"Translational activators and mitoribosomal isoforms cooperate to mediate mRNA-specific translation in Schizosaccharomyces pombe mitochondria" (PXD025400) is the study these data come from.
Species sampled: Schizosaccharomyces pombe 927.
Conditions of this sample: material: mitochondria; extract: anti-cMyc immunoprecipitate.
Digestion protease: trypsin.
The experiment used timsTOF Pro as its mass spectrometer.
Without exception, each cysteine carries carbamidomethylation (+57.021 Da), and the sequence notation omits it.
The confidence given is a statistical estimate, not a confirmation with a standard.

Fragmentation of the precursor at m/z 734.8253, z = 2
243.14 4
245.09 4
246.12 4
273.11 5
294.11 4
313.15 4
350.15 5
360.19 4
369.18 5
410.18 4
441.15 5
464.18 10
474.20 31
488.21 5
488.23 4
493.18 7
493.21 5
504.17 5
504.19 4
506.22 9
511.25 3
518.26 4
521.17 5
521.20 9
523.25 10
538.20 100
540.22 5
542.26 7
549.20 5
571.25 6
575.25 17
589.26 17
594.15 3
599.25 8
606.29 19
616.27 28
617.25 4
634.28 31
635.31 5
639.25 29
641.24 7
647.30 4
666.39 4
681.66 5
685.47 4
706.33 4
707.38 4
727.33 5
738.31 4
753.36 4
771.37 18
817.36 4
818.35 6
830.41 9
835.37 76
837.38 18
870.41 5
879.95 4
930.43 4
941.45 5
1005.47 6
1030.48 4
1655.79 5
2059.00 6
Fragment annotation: internal-PM[Oxidation] = 245.09, y2 = 294.11, y3 = 441.15, b4 = 464.18, y4-CH4SO = 474.20, internal-TPM[Oxidation]M[Oxidation] = 493.18, a5 = 493.21, b5-NH3 = 504.17, y4-NH3 = 521.17, b5 = 521.20, y4 = 538.20, internal-PVTPM[Oxidation] = 542.26, y5-CH4SO = 575.25, a6 = 606.29, b6-H2O = 616.27, b6-NH3 = 617.25, b6 = 634.28, y5 = 639.25, y6 = 738.31, y7-CH4SO = 771.37, y7-H2O = 817.36, y7-NH3 = 818.35, b8 = 830.41, y7 = 835.37, y8-H2O = 930.43, y9 = 1005.47
Suggested sequence: GDQYGLPVTPM[Oxidation]M[Oxidation]Q (prob. 99%)
Modified residues: oxidation on M11 and oxidation on M12 | Formula: C62H97N15O22S2 | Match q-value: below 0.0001 | Protein: Protein transport protein sec61 subunit alpha (sec61, P79088) | Measured neutral mass: 1467.636 Da